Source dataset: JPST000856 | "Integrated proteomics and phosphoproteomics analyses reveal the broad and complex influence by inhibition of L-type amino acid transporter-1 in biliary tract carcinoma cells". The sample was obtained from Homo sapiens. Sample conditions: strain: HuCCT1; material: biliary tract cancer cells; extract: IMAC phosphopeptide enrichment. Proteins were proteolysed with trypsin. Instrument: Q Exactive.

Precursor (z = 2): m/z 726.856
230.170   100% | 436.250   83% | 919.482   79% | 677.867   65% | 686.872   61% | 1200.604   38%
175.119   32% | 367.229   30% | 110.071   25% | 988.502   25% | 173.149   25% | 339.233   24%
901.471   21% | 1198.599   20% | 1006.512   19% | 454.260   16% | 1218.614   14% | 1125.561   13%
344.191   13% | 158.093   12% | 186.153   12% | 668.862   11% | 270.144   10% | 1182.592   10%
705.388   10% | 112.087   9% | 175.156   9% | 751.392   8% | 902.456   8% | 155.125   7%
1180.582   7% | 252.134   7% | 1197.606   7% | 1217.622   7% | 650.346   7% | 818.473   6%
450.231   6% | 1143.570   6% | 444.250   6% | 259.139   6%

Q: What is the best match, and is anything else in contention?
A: [TMT6plex]-HS[Phospho]PATISSSTR - confident, 99%

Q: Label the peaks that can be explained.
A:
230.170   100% cleaved tag | 436.250   83% b2-H3PO4 | 919.482   79% y9 | 677.867   65% precursor-H3PO4++ | 686.872   61% n/a | 1200.604   38% n/a
175.119   32% y1 | 367.229   30% b1 | 110.071   25% Imm-H | 988.502   25% y10-H3PO4 | 173.149   25% n/a | 339.233   24% a1
901.471   21% y9-H2O | 1198.599   20% n/a | 1006.512   19% n/a | 454.260   16% n/a | 1218.614   14% n/a | 1125.561   13% n/a
344.191   13% n/a | 158.093   12% y1-NH3 | 186.153   12% n/a | 668.862   11% n/a | 270.144   10% int(PAT) | 1182.592   10% n/a
705.388   10% b5-H3PO4 | 112.087   9% Imm-R-NH3 | 175.156   9% n/a | 751.392   8% y7 | 902.456   8% y9-NH3 | 155.125   7% n/a
1180.582   7% n/a | 252.134   7% int(PAT-H2O) | 1197.606   7% n/a | 1217.622   7% n/a | 650.346   7% y6 | 818.473   6% b6-H3PO4
450.231   6% y4 | 1143.570   6% n/a | 444.250   6% n/a | 259.139   6% y2-NH3